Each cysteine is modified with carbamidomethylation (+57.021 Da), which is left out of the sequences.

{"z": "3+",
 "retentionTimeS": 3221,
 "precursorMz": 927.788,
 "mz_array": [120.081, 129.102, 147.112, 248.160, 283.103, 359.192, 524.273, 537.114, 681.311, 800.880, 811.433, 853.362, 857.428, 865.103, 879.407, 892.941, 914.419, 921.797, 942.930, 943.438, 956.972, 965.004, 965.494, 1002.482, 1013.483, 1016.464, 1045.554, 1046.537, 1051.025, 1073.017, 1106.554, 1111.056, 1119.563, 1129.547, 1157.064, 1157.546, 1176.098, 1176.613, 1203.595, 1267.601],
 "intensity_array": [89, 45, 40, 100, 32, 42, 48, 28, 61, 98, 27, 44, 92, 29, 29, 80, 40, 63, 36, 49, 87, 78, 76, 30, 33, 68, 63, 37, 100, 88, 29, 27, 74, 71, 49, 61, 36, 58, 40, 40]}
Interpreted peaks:
147.11: y1 +K
248.16: y2 +T
524.27: y4 +FE
965.00: y16(2+)
1051.03: y18(2+) +GD
1119.56: y19(2+) +H
1176.10: y20(2+) +L
865.10: y23(3+) +NGA
681.31: b7
853.36: b9 +GD
914.42: b17(2+)
942.93: b18(2+) +G
1016.46: b19(2+) +F
1129.55: b21(2+) +LL
1267.60: b23(2+) +FE
129.10: y1-18
359.19: y3-18
120.08: immonium F
943.44: b18(2+)+i
Proposed peptide: MGNGALHGDHQRFSTFAGFLLFETK
Conf.: strong
Also possible: nothing close
Mods: none
Formula: C126H185N35O35S
Matched intensity: 49%
Bonds covered: 11 of 24
From protein: Complement C1q tumor necrosis factor-related protein 3 (C1QTNF3, Q9BXJ4)
Protein's organism: Homo sapiens

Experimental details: Species sampled: Homo sapiens. The protein sample was treated with trypsin for digestion. MS2 fragmentation method: HCD.